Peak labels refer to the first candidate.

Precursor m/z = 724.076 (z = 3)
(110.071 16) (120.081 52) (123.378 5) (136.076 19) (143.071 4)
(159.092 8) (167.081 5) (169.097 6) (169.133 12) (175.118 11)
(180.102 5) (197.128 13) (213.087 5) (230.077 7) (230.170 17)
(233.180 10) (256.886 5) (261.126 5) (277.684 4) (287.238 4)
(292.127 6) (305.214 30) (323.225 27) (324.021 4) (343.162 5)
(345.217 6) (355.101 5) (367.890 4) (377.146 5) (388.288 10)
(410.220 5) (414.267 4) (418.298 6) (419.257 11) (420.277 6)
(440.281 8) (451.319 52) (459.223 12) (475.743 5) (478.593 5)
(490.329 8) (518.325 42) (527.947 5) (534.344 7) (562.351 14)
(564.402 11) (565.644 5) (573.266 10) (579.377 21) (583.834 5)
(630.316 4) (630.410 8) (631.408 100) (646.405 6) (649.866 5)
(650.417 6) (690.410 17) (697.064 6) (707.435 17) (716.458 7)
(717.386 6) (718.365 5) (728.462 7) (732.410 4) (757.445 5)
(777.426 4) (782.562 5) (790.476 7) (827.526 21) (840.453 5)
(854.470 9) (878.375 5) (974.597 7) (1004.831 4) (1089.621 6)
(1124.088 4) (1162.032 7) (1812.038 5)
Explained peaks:
120.081  imm(F)
169.133  int PV-CO
197.128  int PV
230.077  int DN
261.126  int LM[Oxidation]
305.214  cleaved tag
343.162  int DNL
377.146  int FDN
419.257  b1
451.319  y1
459.223  int PVFD
490.329  a2
518.325  b2
562.351  y2-NH3
573.266  int PVFDN
579.377  y2
631.408  b3
690.410  y3-NH3
707.435  y3
728.462  b4
790.476  y4-CH4SO
827.526  b5
854.470  y4
974.597  b6
1089.621  b7
First choice: [TMTpro]-NVLPVFDNLM[Oxidation]QQK[TMTpro]
Conf.: near certain, 99%
Modifications: a TMTpro tag on the N-terminus, oxidation on M10 and a TMTpro tag on K13; Elemental formula: C85[13C]14H162N20[15N]4O27S; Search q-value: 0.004; From protein: Cathepsin D (CTSD, P07339); Precursor neutral mass: 2169.206 Da; Cleavage: one end was not made by the enzyme

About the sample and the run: Sampled organism(s): Homo sapiens. Digest: trypsin. Instrument used: Orbitrap Exploris 480. Fragmentation used: HCD.